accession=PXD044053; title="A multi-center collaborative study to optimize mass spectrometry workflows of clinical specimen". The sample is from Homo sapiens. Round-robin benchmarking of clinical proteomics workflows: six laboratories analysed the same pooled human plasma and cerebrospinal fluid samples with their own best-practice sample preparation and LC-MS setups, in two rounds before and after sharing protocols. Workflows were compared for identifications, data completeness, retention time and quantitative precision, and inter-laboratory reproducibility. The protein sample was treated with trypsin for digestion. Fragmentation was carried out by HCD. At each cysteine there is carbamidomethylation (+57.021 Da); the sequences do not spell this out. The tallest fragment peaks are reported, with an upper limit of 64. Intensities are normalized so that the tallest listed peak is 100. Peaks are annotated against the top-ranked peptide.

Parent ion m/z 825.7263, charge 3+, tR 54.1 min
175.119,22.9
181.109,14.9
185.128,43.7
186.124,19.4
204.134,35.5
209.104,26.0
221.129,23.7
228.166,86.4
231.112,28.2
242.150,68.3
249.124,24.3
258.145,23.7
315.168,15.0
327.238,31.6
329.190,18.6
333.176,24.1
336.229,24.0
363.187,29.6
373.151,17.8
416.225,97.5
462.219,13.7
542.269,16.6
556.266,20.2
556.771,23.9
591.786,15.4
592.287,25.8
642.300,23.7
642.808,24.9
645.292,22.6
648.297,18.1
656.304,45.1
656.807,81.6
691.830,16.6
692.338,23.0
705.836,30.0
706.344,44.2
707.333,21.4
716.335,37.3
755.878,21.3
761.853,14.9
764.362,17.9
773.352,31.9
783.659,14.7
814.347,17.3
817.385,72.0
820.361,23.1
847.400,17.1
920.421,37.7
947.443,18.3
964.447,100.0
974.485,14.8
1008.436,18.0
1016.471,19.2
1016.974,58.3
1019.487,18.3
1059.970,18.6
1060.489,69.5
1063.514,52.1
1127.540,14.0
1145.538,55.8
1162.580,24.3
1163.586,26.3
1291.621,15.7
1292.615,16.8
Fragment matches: 175.119 y1 +R; 329.190 y3 +GP; 416.225 y4 +S; 645.292 y6 +ND; 716.335 y7 +A; 817.385 y8 +T; 964.447 y9 +F; 1063.514 y10 +V; 1162.580 y11 +V; 1291.621 y12 +E; 185.128 b2 +AL; 242.150 b3 +G; 1145.538 y11-NH3; 1008.436 y18-H2O^2; 648.297 b12-H2O^2; 258.145 internal GIS; 1163.586 y11 isotope; 1292.615 y12 isotope
ID: ALGISPFHEHAEVVFTANDSGPR plus an aluminium ion in place of three protons (+23.958 Da), site not determined, 0.90
Source protein: Transthyretin (TTR, P02766)
Location: 101-123
Neutral mass: 2474.157 Da